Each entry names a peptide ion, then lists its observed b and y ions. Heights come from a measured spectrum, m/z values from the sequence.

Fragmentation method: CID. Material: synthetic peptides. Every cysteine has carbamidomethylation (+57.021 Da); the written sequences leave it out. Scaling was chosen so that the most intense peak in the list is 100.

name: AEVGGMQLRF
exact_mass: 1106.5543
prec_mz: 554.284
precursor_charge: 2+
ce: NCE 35
# ProductMz	RA	Annotation
471.745	100	b_9^2
454.245	86	y_8^2
545.239	82	b_6
808.413	49	y_7
907.482	23	y_8
751.392	20	y_6
201.087	19	b_2
942.483	19	b_9
322.187	16	y_2
166.086	14	y_1
435.271	12	y_3
563.330	12	y_4
694.370	9	y_5
786.381	9	b_8
300.155	9	b_3
357.177	8	b_4
673.297	6	b_7
414.198	5	b_5
376.200	2	y_6^2
1036.524	1	y_9

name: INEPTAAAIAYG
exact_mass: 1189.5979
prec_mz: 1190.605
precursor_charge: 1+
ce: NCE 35
# ProductMz	RA	Annotation
1115.573	100	b_11
952.510	49	b_10
881.473	46	b_9
768.389	18	b_8
834.436	8	y_9
697.352	7	b_7
636.335	4	y_7
626.314	2	b_6
963.478	2	y_10
565.298	1	y_6
454.230	1	b_4
737.383	1	y_8
1077.521	1	y_11
357.177	1	b_3
555.277	1	b_5
494.261	1	y_5
423.224	1	y_4

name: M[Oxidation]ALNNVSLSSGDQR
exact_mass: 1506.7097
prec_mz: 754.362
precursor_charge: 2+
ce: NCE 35
# ProductMz	RA	Annotation
849.406	100	y_8
649.290	56	y_6
659.318	37	b_6
1176.560	32	y_11
562.258	25	y_5
948.474	21	y_9
303.178	19	y_2
1062.517	19	y_10
762.374	17	y_7
1205.547	16	b_12
859.434	14	b_8
475.226	12	y_4
946.466	9	b_9
332.164	9	b_3
1289.644	8	y_12
560.250	6	b_5
446.207	6	b_4
645.326	6	y_12^2
1333.605	4	b_13
1033.498	4	b_10
418.204	3	y_3
1360.682	2	y_13
219.080	1	b_2
1090.520	1	b_11
425.207	1	y_8^2

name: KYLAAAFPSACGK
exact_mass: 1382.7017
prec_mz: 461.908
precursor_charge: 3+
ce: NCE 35
# ProductMz	RA	Annotation
310.147	100	y_6^2
619.287	85	y_6
619.305	85	b_12^2
383.218	80	b_7^2
383.681	80	y_7^2
618.361	47	b_6
765.429	42	b_7
766.355	19	y_7
431.745	6	b_8^2
522.234	6	y_5
547.324	3	b_5
364.165	3	y_3
405.250	3	b_3
435.202	2	y_4
475.261	2	b_9^2
419.200	2	y_8^2
476.287	1	b_4
454.718	1	y_9^2
292.166	1	b_2
590.795	1	b_11^2
218.105	1	y_4^2
546.779	1	y_11^2
490.237	1	y_10^2
274.166	1	b_5^2
204.134	1	y_2
147.113	1	y_1
837.392	1	y_8
203.128	1	b_3^2
1020.551	1	b_10
862.482	1	b_8